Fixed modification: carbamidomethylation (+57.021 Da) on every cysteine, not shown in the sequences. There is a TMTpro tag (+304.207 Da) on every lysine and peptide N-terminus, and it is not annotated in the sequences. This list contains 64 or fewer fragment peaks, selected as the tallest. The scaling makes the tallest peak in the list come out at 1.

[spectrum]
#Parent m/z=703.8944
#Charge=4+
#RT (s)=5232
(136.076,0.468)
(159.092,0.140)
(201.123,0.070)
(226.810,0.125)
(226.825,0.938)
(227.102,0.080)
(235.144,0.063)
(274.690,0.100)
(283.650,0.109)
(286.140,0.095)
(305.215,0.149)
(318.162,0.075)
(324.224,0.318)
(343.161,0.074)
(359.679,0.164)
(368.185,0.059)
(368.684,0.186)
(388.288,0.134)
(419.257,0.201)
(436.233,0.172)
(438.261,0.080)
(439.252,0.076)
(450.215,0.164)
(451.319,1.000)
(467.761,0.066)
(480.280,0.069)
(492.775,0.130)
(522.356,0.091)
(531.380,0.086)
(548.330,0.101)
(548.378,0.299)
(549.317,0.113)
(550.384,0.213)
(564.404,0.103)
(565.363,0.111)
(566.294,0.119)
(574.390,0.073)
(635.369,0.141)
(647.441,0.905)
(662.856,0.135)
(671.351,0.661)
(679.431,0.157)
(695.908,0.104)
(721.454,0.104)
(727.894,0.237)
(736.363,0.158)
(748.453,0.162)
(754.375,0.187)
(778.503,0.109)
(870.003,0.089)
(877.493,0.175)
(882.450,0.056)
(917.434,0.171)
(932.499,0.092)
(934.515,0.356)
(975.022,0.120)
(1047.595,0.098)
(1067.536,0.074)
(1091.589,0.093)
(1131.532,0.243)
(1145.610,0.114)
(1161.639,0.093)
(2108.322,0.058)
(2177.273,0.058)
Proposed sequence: SGVSLEGINYLDGGISDAIPVK
Posterior probability: 90%
Precursor error: -1.1 ppm; Matched intensity: 38%; Cleavages seen: 10 of 21
Fragment assignments:
  451.319 y1+
  550.384 y2+
  647.441 y3+
  324.224 y3++
  548.330 b3+
  635.369 b4+
  748.453 b5+
  877.493 b6+
  934.515 b7+
  1047.595 b8+
  1161.639 b9+
  286.140 LDG internal
  343.161 LDGG internal
  136.076 Imm-Y
  305.215 whole tag

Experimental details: Enzyme: trypsin. Measured on Orbitrap Fusion Lumos.